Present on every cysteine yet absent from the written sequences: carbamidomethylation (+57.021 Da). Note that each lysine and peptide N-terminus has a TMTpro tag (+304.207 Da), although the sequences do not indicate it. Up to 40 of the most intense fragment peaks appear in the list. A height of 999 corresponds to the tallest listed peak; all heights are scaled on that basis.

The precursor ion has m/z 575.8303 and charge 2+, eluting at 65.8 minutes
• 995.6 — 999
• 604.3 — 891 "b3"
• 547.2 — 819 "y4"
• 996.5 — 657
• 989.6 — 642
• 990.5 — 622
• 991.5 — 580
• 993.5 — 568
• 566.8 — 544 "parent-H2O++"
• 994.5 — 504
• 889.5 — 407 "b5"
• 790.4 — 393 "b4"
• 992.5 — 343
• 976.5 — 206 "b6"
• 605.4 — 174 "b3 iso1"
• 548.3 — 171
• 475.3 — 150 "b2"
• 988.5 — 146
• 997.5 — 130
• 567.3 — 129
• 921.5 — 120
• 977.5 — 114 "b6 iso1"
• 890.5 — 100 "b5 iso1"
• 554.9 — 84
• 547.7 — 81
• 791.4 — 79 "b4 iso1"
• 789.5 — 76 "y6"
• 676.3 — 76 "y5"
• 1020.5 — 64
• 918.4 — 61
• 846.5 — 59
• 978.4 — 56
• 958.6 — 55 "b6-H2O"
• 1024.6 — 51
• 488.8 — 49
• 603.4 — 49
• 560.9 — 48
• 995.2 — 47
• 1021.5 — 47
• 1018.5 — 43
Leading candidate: GLEWVSR [99%]
Precursor error: -0.6 ppm; Explained intensity: 39%; Bond coverage: 6 of 6; Order not fixed by the main ion series: none

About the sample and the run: The sample was prepared from Macaca mulatta. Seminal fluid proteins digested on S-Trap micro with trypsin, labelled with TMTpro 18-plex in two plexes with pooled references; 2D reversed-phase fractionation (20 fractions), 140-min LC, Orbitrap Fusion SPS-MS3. Sample details: run type: fraction series; material: seminal fluid; mixed conditions: pre-THC, moderate THC, heavy THC and post-discontinuation samples plus pooled reference. Peptides were produced with trypsin as the protease. Spectrometer: Orbitrap Fusion. Fragment tolerance: 0.5 m/z.